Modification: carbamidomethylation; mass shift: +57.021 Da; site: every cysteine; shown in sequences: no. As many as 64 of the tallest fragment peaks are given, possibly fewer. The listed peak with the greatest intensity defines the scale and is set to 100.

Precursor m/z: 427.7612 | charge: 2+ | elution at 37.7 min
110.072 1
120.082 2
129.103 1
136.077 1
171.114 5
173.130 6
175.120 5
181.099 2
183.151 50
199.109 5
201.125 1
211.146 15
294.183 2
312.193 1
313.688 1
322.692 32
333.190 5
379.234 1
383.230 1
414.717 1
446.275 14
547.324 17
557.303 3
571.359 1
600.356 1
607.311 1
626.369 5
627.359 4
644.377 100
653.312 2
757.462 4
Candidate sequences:
1. PLPTIASR (confidence 99%)
Monoisotopic mass: 853.5022 Da | Share of listed intensity explained: 91% | Cleavages seen: 6 of 7 | Source protein: Large ribosomal subunit protein mL37 (MRPL37, Q9BZE1) | Residues: 235-242 | Order not fixed by the main ion series: A6-S7
Peak labels:
110.072 1 none
120.082 2 none
129.103 1 none
136.077 1 none
171.114 5 int(PT-CO)
173.130 6 none
175.120 5 y1
181.099 2 int(PT-H2O)
183.151 50 a2
199.109 5 int(PT)
201.125 1 none
211.146 15 b2
294.183 2 int(LPT-H2O)
312.193 1 int(LPT)
313.688 1 y6-H2O²⁺
322.692 32 y6²⁺
333.190 5 y3
379.234 1 y7²⁺
383.230 1 int(PTIA)
414.717 1 none
446.275 14 y4
547.324 17 y5
557.303 3 none
571.359 1 none
600.356 1 none
607.311 1 none
626.369 5 y6-H2O
627.359 4 none
644.377 100 y6
653.312 2 none
757.462 4 y7

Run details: The material is from Homo sapiens. The experiment used HCD for fragmentation.